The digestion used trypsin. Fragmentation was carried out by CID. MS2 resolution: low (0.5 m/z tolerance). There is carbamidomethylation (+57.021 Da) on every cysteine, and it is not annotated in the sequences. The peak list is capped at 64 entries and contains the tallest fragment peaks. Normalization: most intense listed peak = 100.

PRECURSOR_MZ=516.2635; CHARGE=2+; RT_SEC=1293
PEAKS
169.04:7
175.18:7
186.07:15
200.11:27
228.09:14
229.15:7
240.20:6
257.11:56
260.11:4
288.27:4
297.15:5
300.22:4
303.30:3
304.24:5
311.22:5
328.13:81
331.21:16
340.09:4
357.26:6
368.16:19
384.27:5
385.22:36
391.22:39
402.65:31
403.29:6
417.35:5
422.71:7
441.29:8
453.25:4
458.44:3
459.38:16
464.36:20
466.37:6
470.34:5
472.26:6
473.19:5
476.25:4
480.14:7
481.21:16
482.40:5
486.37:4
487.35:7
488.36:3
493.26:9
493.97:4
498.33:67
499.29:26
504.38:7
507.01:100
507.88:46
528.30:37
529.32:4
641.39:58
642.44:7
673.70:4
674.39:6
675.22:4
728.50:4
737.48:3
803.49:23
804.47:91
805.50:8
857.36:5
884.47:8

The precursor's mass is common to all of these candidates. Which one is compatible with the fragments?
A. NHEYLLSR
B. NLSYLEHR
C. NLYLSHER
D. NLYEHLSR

C, i.e. NLYLSHER. The b and y ion matches total 5 for A, 7 for B, 13 for C and 10 for D.

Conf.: fairly confident, 90%
Annotated peaks: 175.18 y1, 200.11 a2, 228.09 b2, 304.24 y2, 391.22 b3, 402.65 y6++, 441.29 y3, 459.38 y7++, 486.37 b4-H2O, 487.35 b4-NH3, 504.38 b4, 507.01 precursor-H2O++, 528.30 y4, 529.32 y4 13C, 641.39 y5, 642.44 y5 13C, 728.50 b6, 804.47 y6, 805.50 y6 13C, 857.36 b7